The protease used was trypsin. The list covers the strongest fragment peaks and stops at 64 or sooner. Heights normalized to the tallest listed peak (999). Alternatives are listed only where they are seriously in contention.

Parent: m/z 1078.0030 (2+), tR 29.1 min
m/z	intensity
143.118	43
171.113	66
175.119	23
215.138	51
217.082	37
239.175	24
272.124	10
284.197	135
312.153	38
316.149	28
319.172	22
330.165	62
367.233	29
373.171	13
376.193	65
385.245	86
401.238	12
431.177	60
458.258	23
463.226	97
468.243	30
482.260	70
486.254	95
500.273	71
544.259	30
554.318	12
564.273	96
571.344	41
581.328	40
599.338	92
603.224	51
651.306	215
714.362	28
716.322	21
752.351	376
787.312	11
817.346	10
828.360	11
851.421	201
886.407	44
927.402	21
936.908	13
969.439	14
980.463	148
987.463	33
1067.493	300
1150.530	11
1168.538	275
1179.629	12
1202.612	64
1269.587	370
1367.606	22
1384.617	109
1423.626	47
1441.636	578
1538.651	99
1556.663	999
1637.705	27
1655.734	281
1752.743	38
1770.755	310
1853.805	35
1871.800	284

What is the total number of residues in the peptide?
The peptide has 22 residues.

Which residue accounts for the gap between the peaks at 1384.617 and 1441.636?
With a residue mass of 57.021, glycine (G) matches the gap of 57.019.

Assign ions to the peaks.
175.119: y1 +R, 319.172: y3 +GS, 376.193: y4 +G, 463.226: y5 +S, 564.273: y6 +T, 651.306: y7 +S, 752.351: y8 +T, 851.421: y9 +V, 980.463: y10 +E, 1067.493: y11 +S, 1168.538: y12 +T, 1269.587: y13 +T, 1384.617: y14 +D, 1441.636: y15 +G, 1556.663: y16 +D, 1655.734: y17 +V, 1770.755: y18 +D, 1871.800: y19 +T, 171.113: b2 +GI, 284.197: b3 +I, 385.245: b4 +T, 500.273: b5 +D, 599.338: b6 +V, 714.362: b7 +D, 886.407: b9 +GD, 987.463: b10 +T, 1150.530: y12-H2O, 1423.626: y15-H2O, 1538.651: y16-H2O, 1752.743: y18-H2O, 1853.805: y19-H2O, 927.402: y19-H2O++, 367.233: b4-H2O, 482.260: b5-H2O, 581.328: b6-H2O, 143.118: a2, 571.344: a6, 215.138: internal-IT, 217.082: internal-TD, 272.124: internal-VDG, 312.153: internal-ITD-H2O, 316.149: internal-TDV, 330.165: internal-ITD, 431.177: internal-TDVD

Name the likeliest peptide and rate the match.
{"GIITDVDGDTTSEVTSTSGGSR": 0.99}

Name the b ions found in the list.
b2, b3, b4, b5, b6, b7, b9 and b10.